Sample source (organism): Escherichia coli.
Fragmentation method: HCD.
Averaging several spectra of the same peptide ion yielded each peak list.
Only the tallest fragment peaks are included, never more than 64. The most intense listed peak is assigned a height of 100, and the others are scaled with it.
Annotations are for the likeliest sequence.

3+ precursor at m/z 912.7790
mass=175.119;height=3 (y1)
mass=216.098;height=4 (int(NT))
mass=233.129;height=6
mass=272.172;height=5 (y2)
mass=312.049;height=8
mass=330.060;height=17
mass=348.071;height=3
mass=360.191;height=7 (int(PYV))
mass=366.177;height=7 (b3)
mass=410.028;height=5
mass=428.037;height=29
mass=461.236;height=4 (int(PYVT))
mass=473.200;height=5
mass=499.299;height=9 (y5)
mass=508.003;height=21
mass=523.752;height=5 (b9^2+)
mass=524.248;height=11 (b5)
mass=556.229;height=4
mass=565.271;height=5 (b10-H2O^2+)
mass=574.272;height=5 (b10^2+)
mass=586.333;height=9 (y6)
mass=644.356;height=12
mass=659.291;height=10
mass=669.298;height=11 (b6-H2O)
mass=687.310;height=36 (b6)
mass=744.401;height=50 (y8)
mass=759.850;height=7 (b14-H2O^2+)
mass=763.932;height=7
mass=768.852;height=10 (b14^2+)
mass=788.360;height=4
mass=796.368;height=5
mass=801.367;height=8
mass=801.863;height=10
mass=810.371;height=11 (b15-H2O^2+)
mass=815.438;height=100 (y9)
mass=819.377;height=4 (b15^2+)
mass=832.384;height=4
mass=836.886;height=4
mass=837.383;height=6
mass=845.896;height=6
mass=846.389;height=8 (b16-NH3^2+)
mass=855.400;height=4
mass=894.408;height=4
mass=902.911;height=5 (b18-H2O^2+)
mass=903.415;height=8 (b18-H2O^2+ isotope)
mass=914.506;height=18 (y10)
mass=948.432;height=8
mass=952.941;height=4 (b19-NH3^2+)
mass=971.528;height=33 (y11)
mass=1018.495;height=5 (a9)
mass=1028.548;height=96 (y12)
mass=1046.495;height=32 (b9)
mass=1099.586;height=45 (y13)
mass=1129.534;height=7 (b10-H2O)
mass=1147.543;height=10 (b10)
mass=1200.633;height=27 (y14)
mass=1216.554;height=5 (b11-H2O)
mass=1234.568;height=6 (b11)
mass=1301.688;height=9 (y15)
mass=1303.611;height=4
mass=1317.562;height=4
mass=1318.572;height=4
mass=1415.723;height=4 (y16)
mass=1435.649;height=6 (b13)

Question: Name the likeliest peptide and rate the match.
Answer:
1. IDHGTYPYVTSSNTTAGGVATGSGLGPR [0.99]

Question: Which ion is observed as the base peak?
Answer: The signal at m/z 815.438 corresponds to y9, namely the last 9 residues (ATGSGLGPR), charge 1+.

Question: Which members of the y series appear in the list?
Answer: y1, y2, y5, y6, y8, y9, y10, y11, y12, y13, y14, y15 and y16.

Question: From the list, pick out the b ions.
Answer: b3, b5, b6, b9, b10, b11, b13, b14 and b15.